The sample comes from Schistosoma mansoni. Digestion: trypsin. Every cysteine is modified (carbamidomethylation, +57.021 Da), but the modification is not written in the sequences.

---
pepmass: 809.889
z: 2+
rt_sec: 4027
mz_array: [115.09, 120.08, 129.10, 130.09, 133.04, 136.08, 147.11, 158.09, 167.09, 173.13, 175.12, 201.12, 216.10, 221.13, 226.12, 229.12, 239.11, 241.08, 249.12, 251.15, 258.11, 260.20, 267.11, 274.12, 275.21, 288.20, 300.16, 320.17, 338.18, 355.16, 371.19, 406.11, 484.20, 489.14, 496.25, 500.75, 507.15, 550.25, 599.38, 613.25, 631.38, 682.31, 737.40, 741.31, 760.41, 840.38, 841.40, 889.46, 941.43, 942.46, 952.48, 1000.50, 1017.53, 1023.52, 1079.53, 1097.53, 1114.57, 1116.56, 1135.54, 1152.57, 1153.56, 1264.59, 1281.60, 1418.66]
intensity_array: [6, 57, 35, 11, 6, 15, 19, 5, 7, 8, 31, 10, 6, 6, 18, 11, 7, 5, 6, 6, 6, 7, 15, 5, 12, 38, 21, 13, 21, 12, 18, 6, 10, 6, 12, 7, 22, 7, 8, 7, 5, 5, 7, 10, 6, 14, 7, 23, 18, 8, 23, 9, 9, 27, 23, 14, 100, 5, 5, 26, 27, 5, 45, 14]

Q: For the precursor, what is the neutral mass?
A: 1617.763 Da, which is the difference m/z − 1.00728 multiplied by 2.

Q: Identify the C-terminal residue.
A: R, arginine.

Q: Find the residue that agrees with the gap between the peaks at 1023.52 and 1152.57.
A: The step is 129.05; glutamate (E) has residue mass 129.04 and matches it.

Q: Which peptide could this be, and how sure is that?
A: SLHEEASQFSQSLR
Confidence: good

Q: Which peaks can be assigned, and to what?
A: y1 = 175.12 | y2 = 288.20 | y6 = 737.40 | y8 = 952.48 | y9 = 1023.52 | y10 = 1152.57 | y11 = 1281.60 | y12 = 1418.66 | b2 = 201.12 | b3 = 338.18 | y1-NH3 = 158.09 | y10-NH3 = 1135.54 | y11-NH3 = 1264.59 | b3-H2O = 320.17 | a2 = 173.13 | Imm-F = 120.08

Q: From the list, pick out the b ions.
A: b2 and b3.

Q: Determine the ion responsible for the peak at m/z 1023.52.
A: You are looking at y9 at m/z 1023.52, which corresponds to the last 9 residues (ASQFSQSLR), charge 1+.

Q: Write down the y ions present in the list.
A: y1, y2, y6, y8, y9, y10, y11 and y12.